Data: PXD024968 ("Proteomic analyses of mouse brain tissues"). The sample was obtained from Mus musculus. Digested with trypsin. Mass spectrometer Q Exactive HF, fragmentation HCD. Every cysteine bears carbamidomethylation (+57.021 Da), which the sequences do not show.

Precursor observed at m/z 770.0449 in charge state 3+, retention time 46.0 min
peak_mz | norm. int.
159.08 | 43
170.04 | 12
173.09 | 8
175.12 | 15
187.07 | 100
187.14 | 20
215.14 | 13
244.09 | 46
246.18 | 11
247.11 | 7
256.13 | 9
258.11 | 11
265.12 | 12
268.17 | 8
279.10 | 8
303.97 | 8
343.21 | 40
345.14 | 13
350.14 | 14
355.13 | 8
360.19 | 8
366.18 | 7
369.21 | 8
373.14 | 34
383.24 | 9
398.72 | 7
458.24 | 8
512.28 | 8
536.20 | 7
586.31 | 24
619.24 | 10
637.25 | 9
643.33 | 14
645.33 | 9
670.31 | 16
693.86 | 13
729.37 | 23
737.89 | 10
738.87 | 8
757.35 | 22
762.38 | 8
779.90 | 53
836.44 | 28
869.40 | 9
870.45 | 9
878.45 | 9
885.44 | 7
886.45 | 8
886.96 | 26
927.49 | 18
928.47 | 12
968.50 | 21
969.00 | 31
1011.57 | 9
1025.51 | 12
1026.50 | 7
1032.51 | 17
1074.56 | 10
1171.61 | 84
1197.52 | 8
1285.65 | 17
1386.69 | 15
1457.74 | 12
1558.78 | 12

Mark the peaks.
ion	m/z
y2 +VK	246.18
y3 +H	383.24
y4 +E	512.28
y8	927.49
y9 +F	1074.56
y10 +P	1171.61
y10²⁺	586.31
y11 +N	1285.65
y11²⁺	643.33
y12 +T	1386.69
y12²⁺	693.86
y13 +A	1457.74
y13²⁺	729.37
y14 +T	1558.78
y14²⁺	779.90
y15²⁺ +I	836.44
y16²⁺ +T	886.96
y17²⁺ +Y	968.50
b2 +DA	187.07
b3 +G	244.09
b4 +E	373.14
b5 +Y	536.20
b6 +T	637.25
y16-NH3²⁺	878.45
b4-H2O	355.13
b6-H2O	619.24
a2	159.08
a4	345.14
TA internal	173.09
TI-CO internal	187.14
TI internal	215.14
YT-H2O internal	247.11
AGE internal	258.11
YT internal	265.12
GEY internal	350.14
EHV internal	366.18
y17²⁺ iso1	969.00

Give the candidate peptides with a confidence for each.
DAGEYTITATNPFGTKEEHVK (prob. 0.99)
Apparently also in the isolation window: YDLDFKSPDDPAR, 2+, precursor 769.86. Ions: y1 175.12, b2 279.10, y3 343.21, y4 458.24, y6 670.31, y7 757.35, b7 869.40, y8 885.44, y9 1032.51